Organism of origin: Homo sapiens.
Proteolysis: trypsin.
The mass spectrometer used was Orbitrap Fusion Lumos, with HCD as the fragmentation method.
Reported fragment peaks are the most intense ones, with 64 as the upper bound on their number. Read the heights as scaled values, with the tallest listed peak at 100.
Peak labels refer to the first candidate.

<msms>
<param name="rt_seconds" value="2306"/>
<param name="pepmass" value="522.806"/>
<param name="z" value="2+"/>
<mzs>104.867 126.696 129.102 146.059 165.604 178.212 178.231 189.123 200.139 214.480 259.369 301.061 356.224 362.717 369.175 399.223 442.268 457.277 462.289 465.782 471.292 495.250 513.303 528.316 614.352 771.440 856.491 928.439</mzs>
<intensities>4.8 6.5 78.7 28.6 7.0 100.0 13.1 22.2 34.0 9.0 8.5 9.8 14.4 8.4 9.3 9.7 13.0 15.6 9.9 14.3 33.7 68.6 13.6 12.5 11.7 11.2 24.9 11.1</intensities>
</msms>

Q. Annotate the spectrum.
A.
b2 200.139
b7 856.491
y2 189.123
b5 513.303
b4 442.268
b6 614.352

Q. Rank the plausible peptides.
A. AKELATK(gg)LG
P(correct): 0.99
Runners-up: nothing close

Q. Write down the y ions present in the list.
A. y2.

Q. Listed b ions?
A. b2, b4, b5, b6 and b7.

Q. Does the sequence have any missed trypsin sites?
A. 1 in total, after K2.